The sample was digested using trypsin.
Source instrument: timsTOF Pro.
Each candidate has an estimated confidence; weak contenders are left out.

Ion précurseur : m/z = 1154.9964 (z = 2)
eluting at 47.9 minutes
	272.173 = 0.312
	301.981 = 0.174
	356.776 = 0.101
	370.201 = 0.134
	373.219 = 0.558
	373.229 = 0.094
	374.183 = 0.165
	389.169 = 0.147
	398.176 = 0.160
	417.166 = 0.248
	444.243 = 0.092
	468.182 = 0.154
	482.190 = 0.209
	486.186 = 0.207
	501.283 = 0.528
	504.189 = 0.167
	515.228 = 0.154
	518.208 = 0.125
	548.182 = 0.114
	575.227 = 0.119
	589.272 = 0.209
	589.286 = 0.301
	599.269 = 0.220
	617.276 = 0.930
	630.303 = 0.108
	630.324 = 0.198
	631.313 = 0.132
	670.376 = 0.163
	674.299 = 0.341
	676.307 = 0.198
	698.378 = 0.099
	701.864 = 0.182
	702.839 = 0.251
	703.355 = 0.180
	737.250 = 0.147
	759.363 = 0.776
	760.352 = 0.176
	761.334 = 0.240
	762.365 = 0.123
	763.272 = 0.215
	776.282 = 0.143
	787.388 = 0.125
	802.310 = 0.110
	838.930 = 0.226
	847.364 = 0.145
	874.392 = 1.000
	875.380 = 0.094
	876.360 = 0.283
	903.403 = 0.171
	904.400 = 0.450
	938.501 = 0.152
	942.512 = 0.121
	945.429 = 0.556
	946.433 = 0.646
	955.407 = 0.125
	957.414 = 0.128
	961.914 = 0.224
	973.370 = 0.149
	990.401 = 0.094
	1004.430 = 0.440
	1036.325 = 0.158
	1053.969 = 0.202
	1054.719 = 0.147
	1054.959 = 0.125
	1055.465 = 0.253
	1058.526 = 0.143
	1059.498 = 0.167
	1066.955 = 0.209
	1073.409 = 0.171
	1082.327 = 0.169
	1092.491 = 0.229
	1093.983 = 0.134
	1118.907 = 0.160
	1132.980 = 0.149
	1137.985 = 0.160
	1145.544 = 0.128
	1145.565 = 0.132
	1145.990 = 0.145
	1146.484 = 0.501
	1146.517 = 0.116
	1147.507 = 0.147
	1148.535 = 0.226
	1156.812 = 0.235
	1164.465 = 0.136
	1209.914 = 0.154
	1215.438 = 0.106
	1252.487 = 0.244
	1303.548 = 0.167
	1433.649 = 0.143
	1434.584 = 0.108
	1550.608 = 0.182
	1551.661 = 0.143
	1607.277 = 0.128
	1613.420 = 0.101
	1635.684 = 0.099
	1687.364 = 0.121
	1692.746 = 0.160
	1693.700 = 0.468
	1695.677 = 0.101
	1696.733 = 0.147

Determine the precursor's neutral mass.
2307.978 Da, the result of (m/z minus 1.00728) times 2.

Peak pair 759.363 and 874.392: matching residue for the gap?
Peak-to-peak difference 115.029; matches aspartate (D), residue mass 115.027.

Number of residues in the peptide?
It has 21 residues.

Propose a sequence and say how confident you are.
{"SDVSDIGSDNC(pam)SLADEEQTPR": "confident, 99%"}

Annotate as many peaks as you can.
[(272.173, "y2"), (373.219, "y3"), (501.283, "y4"), (630.324, "y5"), (759.363, "y6"), (874.392, "y7"), (945.429, "y8"), (1058.526, "y9"), (1145.544, "y10"), (1433.649, "y12"), (1635.684, "y14"), (1692.746, "y15"), (903.403, "y16^2"), (1004.430, "y18^2"), (1053.969, "y19^2"), (389.169, "b4"), (504.189, "b5"), (617.276, "b6"), (674.299, "b7"), (761.334, "b8"), (876.360, "b9"), (990.401, "b10"), (1164.465, "b11"), (1550.608, "b15"), (486.186, "b5-H2O"), (599.269, "b6-H2O"), (973.370, "b10-NH3"), (589.286, "a6"), (1145.990, "prec-H2O^2"), (1146.484, "prec-NH3^2"), (946.433, "y8 13C")]

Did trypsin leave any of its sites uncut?
No missed sites.

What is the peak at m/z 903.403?
m/z 903.403 is assigned as y16^2, that is, the last 16 residues (IGSDNCSLADEEQTPR), charge 2+.

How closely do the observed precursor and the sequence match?
Expected m/z 1154.9953; deviation +0.9 ppm.

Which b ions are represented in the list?
b4, b5, b6, b7, b8, b9, b10, b11 and b15.